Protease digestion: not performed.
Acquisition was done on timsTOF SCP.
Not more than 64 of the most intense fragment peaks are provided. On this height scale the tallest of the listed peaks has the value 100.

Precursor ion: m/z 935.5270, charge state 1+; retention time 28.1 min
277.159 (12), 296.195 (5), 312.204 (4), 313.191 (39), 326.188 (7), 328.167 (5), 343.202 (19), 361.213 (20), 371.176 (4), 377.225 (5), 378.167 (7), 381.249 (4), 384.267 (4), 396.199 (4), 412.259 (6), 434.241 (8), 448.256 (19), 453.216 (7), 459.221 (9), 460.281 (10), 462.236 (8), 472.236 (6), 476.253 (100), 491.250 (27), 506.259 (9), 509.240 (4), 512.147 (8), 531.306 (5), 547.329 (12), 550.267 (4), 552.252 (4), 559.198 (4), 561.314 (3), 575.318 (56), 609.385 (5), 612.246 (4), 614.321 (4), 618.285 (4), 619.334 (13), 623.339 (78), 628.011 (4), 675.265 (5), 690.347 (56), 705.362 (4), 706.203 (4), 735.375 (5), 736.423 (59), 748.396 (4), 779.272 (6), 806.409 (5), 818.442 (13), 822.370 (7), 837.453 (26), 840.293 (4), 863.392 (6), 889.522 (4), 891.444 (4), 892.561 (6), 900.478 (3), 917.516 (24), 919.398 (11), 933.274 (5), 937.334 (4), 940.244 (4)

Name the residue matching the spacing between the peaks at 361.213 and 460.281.
They sit 99.068 apart, and that matches valine (V) (residue mass 99.068).

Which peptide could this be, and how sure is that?
AQIYVDKV
Estimated confidence: very high

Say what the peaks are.
277.159 int IY | 313.191 b3 | 343.202 y3-18 | 361.213 y3 | 378.167 int YVD | 448.256 a4 | 459.221 b4-17 | 460.281 y4 | 476.253 b4 | 491.250 int IYVD | 506.259 int YVDK | 547.329 a5 | 575.318 b5 | 623.339 y5 | 690.347 b6 | 736.423 y6 | 818.442 b7 | 917.516 prec-18

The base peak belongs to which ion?
m/z 476.253 is identified as b4, representing the first 4 residues (AQIY), charge 1+.

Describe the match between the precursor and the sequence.
The calculated m/z is 935.5197, so the error is +7.8 ppm.

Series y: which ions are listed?
y3, y4, y5 and y6.